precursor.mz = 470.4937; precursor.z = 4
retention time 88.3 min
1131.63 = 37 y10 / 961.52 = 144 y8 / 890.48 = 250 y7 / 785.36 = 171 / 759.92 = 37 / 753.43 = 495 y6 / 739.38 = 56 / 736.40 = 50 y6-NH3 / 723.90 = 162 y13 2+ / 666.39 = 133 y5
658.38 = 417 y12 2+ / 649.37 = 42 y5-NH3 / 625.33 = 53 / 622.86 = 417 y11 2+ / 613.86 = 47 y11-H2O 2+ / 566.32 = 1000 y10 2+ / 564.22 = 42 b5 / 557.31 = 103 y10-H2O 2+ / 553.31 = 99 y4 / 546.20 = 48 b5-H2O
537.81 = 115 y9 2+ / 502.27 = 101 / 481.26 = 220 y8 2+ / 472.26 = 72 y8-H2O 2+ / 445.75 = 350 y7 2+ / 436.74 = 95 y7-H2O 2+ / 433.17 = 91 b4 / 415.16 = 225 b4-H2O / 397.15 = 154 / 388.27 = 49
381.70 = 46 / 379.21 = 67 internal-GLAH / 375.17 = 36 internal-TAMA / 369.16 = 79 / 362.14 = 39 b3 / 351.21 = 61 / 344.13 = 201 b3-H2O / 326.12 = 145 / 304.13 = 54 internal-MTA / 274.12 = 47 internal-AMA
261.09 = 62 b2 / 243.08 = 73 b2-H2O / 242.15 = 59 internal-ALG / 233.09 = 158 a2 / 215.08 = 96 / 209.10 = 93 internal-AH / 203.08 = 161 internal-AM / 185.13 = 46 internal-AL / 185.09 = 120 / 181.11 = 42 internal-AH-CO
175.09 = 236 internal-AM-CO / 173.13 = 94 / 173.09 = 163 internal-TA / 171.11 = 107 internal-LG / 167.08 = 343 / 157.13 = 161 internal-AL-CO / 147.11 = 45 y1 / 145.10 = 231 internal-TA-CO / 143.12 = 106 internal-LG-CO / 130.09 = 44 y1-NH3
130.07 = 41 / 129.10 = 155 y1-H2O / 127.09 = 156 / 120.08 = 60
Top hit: EMTAMALGLAHSLSRYK - very high, 99%
PTMs: none
Theoretical neutral mass: 1877.9492 Da
Protein's organism: Trichoplusia ni

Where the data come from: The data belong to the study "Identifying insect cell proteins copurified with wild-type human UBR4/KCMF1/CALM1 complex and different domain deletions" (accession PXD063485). Species sampled: Trichoplusia ni. Sample details: strain: High Five cells; material: purified recombinant human UBR4/KCMF1/CALM1 complex with copurified insect proteins; extract: HisTrap affinity and size-exclusion purification. Proteolysis: trypsin. Mass spectrometer Orbitrap Exploris 480, fragmentation HCD.